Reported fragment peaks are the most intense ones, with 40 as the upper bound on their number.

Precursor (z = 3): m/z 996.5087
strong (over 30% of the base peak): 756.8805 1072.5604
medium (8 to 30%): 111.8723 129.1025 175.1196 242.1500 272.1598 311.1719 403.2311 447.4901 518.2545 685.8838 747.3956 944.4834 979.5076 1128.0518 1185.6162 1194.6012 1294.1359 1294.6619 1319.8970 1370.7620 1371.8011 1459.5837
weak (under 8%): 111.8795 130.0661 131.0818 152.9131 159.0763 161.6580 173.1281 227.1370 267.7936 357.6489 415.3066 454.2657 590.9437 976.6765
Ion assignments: 175.1196 -> y1 +R, 403.2311 -> y3 +VE, 518.2545 -> y4 +D, 747.3956 -> y6 +TK, 1072.5604 -> y9 +PEV, 1370.7620 -> y12 +GKL, 685.8838 -> y12++, 979.5076 -> y18++, 1294.1359 -> y23++, 159.0763 -> b2 +SA, 272.1598 -> b3 +L, 1128.0518 -> y20-H2O++, 131.0818 -> a2, 242.1500 -> internal LQ
Candidate: SALQSINEWAAQTTDGKLPEVTKDVER as its M+1 isotope
Chance of being right: 90%
Calculated monoisotopic mass: 2985.5043 Da | Bond coverage: 10 of 26 | Source protein: Serpin H1 (SERPINH1, P50454) | Location: 168-194 | Protein's organism: Homo sapiens | Neutral mass: 2986.504 Da (M+1 peak) | Residues the ladder does not order: S1-A2, S5-W9, A10-D15, G16-L18, P19-V21, T22-K23, V25-E26

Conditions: The sample was sourced from Homo sapiens. Proteolytic enzyme: trypsin. Fragmentation was done with HCD.